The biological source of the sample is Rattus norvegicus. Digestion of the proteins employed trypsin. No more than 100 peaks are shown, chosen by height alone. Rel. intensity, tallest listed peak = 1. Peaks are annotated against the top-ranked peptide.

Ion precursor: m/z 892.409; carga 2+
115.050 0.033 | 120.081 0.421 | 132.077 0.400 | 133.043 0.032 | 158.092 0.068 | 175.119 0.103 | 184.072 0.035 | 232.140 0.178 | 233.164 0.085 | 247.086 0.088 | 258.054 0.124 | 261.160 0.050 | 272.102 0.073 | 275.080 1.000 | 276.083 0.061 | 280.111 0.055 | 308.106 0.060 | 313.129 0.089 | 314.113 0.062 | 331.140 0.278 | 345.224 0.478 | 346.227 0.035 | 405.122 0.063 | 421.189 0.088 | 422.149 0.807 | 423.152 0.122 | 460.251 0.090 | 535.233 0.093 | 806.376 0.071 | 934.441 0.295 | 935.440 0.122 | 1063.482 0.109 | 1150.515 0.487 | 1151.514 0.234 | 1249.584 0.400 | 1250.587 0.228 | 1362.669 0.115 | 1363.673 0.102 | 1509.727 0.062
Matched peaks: y1+ (175.119), y2+ (232.140), y3+ (345.224), y4+ (460.251), y7+ (806.376), y9+ (934.441), y10+ (1063.482), y11+ (1150.515), y12+ (1249.584), y13+ (1362.669), y14+ (1509.727), b2+ (275.080), b3+ (422.149), b4+ (535.233), y1-NH3+ (158.092), b2-NH3+ (258.054), b3-NH3+ (405.122), a2+ (247.086), internal FI-CO (233.164), internal FI (261.160), internal C(cam)F-CO (280.111), internal C(cam)F (308.106), internal C(cam)FI (421.189), F immonium (120.081), C(cam) immonium (133.043), b2+ isotope (276.083), y3+ isotope (346.227), b3+ isotope (423.152), y9+ isotope (935.440), y11+ isotope (1151.514), y12+ isotope (1250.587), y13+ isotope (1363.673)
Sequence: NC(cam)FIVSEGANTMDIGR 99%
PTMs: carbamidomethylation on C2; Elemental formula: C73H118N22O26S2; Monoisotopic mass: 1782.8029 Da; Backbone bonds with an ion: 11 of 15; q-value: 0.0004; Organism: Rattus norvegicus